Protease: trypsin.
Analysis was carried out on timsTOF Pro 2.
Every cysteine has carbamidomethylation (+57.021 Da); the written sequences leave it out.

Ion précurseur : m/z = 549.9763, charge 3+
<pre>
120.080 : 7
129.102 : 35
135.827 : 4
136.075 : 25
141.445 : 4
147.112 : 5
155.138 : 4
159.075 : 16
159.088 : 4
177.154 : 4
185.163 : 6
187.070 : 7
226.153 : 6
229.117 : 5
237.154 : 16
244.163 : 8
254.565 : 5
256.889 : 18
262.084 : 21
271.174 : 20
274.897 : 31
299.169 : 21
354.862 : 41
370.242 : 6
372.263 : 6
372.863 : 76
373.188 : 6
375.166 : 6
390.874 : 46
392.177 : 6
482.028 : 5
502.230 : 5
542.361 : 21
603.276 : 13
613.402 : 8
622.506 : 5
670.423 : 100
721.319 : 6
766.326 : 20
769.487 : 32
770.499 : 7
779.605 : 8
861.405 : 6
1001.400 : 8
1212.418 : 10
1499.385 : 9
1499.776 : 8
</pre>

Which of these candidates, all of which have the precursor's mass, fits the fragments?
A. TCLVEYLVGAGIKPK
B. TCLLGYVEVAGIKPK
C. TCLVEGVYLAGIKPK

A

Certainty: secure
Matched peaks:
147.112,y(1)
244.163,y(2)
372.263,y(3)
542.361,y(5)
613.402,y(6)
670.423,y(7)
769.487,y(8)
262.084,b(2)
375.166,b(3)
603.276,b(5)
129.102,y(1)-H2O
226.153,y(2)-H2O
861.405,b(7)-H2O
299.169,GAGI internal
370.242,AGIK internal
373.188,CLV internal
392.177,VEY internal
502.230,CLVE internal
136.075,imm(Y)